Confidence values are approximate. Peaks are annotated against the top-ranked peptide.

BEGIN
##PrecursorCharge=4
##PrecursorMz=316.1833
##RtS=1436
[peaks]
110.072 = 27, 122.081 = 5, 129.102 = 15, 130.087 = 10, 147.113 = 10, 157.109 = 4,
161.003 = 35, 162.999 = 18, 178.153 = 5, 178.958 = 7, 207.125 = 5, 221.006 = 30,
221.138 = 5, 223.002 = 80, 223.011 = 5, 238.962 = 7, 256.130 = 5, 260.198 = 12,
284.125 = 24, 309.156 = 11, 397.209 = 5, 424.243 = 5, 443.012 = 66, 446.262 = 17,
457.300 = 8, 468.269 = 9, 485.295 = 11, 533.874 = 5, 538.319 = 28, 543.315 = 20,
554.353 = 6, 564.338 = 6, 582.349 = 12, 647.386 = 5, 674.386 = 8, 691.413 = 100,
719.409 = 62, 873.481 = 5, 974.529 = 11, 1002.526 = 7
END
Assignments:
147.113,y1 +K
260.198,y2 +L
446.262,y4 +GE
543.315,y5 +P
157.109,b2²⁺ +RR
485.295,b4 +AT
582.349,b5 +P
719.409,b6 +H
873.481,b8 +PG
1002.526,b9 +E
129.102,y1-H2O
130.087,y1-NH3
468.269,b4-NH3
564.338,b5-H2O
457.300,a4
554.353,a5
691.413,a6
974.529,a9
284.125,PGE internal
397.209,PGEL internal
110.072,imm H
Match: RRATPHPGELK [very high]
Formula: C54H92N20O15 | Precursor mass error: -0.8 ppm | Backbone bonds with an ion: 8 of 10 | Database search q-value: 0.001 | Protein: Leucine-rich repeat-containing protein 1 (LRRC1, Q9BTT6) | Position in protein: 477-487 | Order not fixed by the main ion series: A3-T4

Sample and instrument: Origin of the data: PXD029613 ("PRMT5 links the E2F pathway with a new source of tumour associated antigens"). organism=Homo sapiens. Recorded for this sample: strain: HCT116; material: colon cancer cells. These peptides were analyzed without prior protease digestion. Recorded on Orbitrap Fusion Lumos.